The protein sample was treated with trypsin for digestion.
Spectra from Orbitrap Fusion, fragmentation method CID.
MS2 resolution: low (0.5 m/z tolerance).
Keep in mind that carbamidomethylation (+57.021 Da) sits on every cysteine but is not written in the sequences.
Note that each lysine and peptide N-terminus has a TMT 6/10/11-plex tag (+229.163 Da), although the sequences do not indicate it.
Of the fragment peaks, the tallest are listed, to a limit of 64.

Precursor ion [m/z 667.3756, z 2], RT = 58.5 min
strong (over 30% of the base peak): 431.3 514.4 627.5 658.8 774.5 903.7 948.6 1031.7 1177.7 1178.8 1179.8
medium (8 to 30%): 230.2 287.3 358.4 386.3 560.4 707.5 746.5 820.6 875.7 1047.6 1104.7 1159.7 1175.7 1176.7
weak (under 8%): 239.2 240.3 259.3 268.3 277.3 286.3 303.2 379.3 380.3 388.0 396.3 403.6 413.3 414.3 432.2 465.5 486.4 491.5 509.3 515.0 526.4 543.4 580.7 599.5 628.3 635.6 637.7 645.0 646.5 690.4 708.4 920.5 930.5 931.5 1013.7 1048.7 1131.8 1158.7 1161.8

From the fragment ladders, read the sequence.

The precursor at m/z 667.3756 with charge 2+ has a neutral mass of 1332.737 Da.

y series, reading in from the C-terminus, initial value water plus a proton (19.018):
y2 303.2: +284.2 = a gap (could be F + H, or H + M(+15.99), or Q + R, in either order)
y3 431.3: +128.1 = Q
y4 560.4: +129.1 = E
y5 707.5: +147.1 = F
y6 820.6: +113.1 = L/I
y7 948.6: +128.0 = Q
y8 1047.6: +99.0 = V
Mass difference, last y ion to MH+: 286.1 = G with the terminal +229.16

b series, read from the N-terminus, beginning at a proton (1.007):
b1 287.3: +286.3 = G with the terminal +229.16
b2 386.3: +99.0 = V
b3 514.4: +128.1 = Q
b4 627.5: +113.1 = L/I
b5 774.5: +147.0 = F
b6 903.7: +129.2 = E
b7 1031.7: +128.0 = Q
b8 1159.7: +128.0 = Q
Whole peptide (MH+, less water) minus the last b ion: 156.0 = R

Match = GVQLFEQQR, mass (calc.) = 1332.735 Da. Caveat: nothing in these steps tells L from I.

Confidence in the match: 0.99
Peaks accounted for: 903.7 = b6; 774.5 = b5; 627.5 = b4; 431.3 = y3; 658.8 = prec-H2O 2+; 514.4 = b3; 1031.7 = b7; 948.6 = y7; 1159.7 = b8; 820.6 = y6; 707.5 = y5; 287.3 = b1; 386.3 = b2; 358.4 = a2; 875.7 = a6; 1047.6 = y8; 746.5 = a5; 560.4 = y4; 413.3 = y3-H2O; 1048.7 = y8 M+1; 286.3 = y2-NH3; 931.5 = y7-NH3; 599.5 = a4; 930.5 = y7-H2O; 690.4 = y5-NH3; 1013.7 = b7-H2O; 303.2 = y2; 486.4 = a3; 708.4 = y5 M+1; 1131.8 = a8; 432.2 = y3 M+1; 259.3 = a1